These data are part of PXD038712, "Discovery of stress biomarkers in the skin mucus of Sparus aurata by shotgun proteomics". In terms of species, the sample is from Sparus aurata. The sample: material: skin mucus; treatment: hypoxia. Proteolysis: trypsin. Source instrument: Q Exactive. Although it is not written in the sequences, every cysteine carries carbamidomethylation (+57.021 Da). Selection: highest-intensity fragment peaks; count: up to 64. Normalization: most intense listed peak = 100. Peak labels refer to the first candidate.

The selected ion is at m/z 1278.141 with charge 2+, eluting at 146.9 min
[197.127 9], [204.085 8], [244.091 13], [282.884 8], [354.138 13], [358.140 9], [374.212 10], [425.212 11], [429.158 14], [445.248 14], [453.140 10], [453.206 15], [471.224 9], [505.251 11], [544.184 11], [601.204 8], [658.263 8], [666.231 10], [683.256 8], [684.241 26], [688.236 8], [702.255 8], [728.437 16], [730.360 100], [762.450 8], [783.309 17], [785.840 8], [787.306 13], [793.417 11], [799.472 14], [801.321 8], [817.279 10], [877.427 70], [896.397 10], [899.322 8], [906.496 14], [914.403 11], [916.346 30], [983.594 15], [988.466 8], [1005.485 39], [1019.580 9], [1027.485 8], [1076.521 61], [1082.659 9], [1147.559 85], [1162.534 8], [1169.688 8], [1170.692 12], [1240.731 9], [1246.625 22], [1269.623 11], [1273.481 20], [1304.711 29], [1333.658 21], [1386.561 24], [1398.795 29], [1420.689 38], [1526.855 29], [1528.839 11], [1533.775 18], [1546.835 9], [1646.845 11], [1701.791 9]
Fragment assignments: 1398.795: y(15) | 1526.855: y(16) | 1386.561: b(12) | 728.437: y(7) | 983.594: y(10) | 799.472: y(8) | 445.248: y(4) | 1170.692: y(12) isotope | 374.212: y(3) | 1082.659: y(11) | 1240.731: y(13) | 1169.688: y(12)
Putative peptide: YCTFNDDIQGTASVALAGLLAAQR [0.90]
Mods: only the fixed ones; Matched intensity: 16%; Taxon: Sparus aurata; Measured neutral mass: 2554.267 Da; Residues the ladder does not order: Y1-I8, G10-T11, A15-L16, G18-L20, A22-R24
Further peaks fit a co-eluting peptide: VAEDENEEPMEIPSEDDGTVLLSSVAAQFPGACGLR (3+, m/z 1278.25): 505.251: y(4) | 658.263: b(6) | 730.360: y(7) | 787.306: b(7) | 877.427: y(8) | 916.346: b(8) | 1005.485: y(9) | 1076.521: y(10) | 1147.559: y(11) | 1246.625: y(12) | 1273.481: b(11) | 1333.658: y(13) | 1420.689: y(14) | 1533.775: y(15)